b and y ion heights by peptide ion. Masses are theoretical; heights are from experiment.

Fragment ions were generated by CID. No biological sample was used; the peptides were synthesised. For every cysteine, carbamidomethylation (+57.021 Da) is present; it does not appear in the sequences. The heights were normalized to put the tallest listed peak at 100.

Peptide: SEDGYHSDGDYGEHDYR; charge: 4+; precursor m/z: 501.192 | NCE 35
1313.503; 1 "y11" / 1283.445; 1 "b12" / 939.396; 1 "y7" / 835.827; 1 "y14^2" / 832.790; 1 "b15^2" / 807.316; 1 "y13^2" / 776.332; 1 "y6" / 776.285; 1 "b7" / 775.277; 1 "b14^2" / 725.785; 2 "y12^2"
719.311; 1 "y5" / 706.747; 1 "b13^2" / 689.253; 1 "b6" / 657.255; 2 "y11^2" / 642.226; 1 "b12^2" / 638.910; 5 "y16^3" / 613.739; 1 "y10^2" / 613.715; 1 "b11^2" / 609.884; 1 "b16^3" / 595.896; 100 "y15^3"
590.268; 9 "y4" / 557.554; 12 "y14^3" / 556.226; 3 "y9^2" / 552.194; 1 "b5" / 538.547; 1 "y13^3" / 532.184; 2 "b10^2" / 527.715; 1 "y8^2" / 517.187; 1 "b14^3" / 484.192; 2 "y12^3" / 470.201; 12 "y7^2"
453.209; 1 "y3" / 446.159; 1 "b8^2" / 438.506; 1 "y11^3" / 409.495; 1 "y10^3" / 389.130; 1 "b4" / 388.670; 1 "y6^2" / 388.646; 1 "b7^2" / 371.153; 1 "y9^3" / 360.159; 1 "y5^2" / 352.146; 1 "y8^3"
345.130; 1 "b6^2" / 338.182; 6 "y2" / 332.109; 1 "b3" / 313.803; 1 "y7^3" / 295.638; 1 "y4^2" / 259.449; 1 "y6^3" / 240.442; 1 "y5^3" / 227.108; 1 "y3^2" / 217.082; 6 "b2" / 197.428; 1 "y4^3"
175.119; 1 "y1"

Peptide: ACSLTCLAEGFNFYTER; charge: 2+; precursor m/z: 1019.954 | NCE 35
1864.788; 7 "b16" / 1807.832; 2 "y15" / 1735.745; 3 "b15" / 1720.800; 1 "y14" / 1634.698; 15 "b14" / 1607.716; 14 "y13" / 1506.668; 23 "y12" / 1471.634; 14 "b13" / 1346.638; 22 "y11" / 1324.566; 13 "b12"
1233.553; 71 "y10" / 1210.523; 28 "b11" / 1162.516; 86 "y9" / 1063.455; 9 "b10" / 1033.474; 100 "y8" / 1006.433; 26 "b9" / 984.435; 5 "y16^2" / 976.452; 33 "y7" / 877.391; 18 "b8" / 829.384; 60 "y6"
806.354; 18 "b7" / 715.341; 32 "y5" / 693.269; 2 "b6" / 673.822; 1 "y11^2" / 617.280; 1 "y10^2" / 568.273; 33 "y4" / 533.239; 5 "b5" / 517.241; 1 "y8^2" / 432.191; 1 "b4" / 405.209; 21 "y3"
319.107; 2 "b3" / 304.162; 2 "y2"

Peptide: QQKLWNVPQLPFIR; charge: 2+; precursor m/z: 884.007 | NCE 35
1638.948; 1 "y13" / 1592.895; 2 "b13" / 1510.889; 3 "y12" / 1479.811; 1 "b12" / 1382.794; 10 "y11" / 1332.742; 1 "b11" / 1269.710; 23 "y10" / 1235.690; 6 "b10" / 1122.605; 1 "b9" / 1083.631; 23 "y9"
994.547; 1 "b8" / 969.588; 15 "y8" / 897.494; 6 "b7" / 870.520; 100 "y7" / 819.978; 2 "y13^2" / 798.426; 3 "b6" / 796.951; 1 "b13^2" / 773.467; 2 "y6" / 740.409; 4 "b12^2" / 691.901; 1 "y11^2"
684.383; 3 "b5" / 645.408; 5 "y5" / 635.359; 1 "y10^2" / 618.348; 1 "b10^2" / 542.319; 1 "y9^2" / 532.324; 29 "y4" / 498.303; 3 "b4" / 497.777; 1 "b8^2" / 485.298; 1 "y8^2" / 449.251; 1 "b7^2"
435.271; 1 "y3" / 385.219; 1 "b3" / 288.203; 1 "y2" / 257.124; 1 "b2"

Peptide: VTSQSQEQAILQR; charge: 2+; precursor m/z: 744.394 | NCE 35
1313.670; 8 "b12" / 1287.665; 5 "y11" / 1200.633; 2 "y10" / 1185.611; 11 "b11" / 1072.575; 78 "y9" / 1072.527; 78 "b10" / 985.543; 17 "y8" / 959.443; 14 "b9" / 888.406; 9 "b8" / 857.484; 28 "y7"
760.347; 4 "b7" / 728.441; 24 "y6" / 694.860; 5 "y12^2" / 644.336; 38 "y11^2" / 631.305; 6 "b6" / 600.820; 33 "y10^2" / 600.383; 33 "y5" / 536.791; 2 "y9^2" / 529.346; 33 "y4" / 503.246; 3 "b5"
429.246; 1 "y7^2" / 416.262; 100 "y3" / 416.214; 100 "b4" / 303.178; 18 "y2" / 288.155; 1 "b3"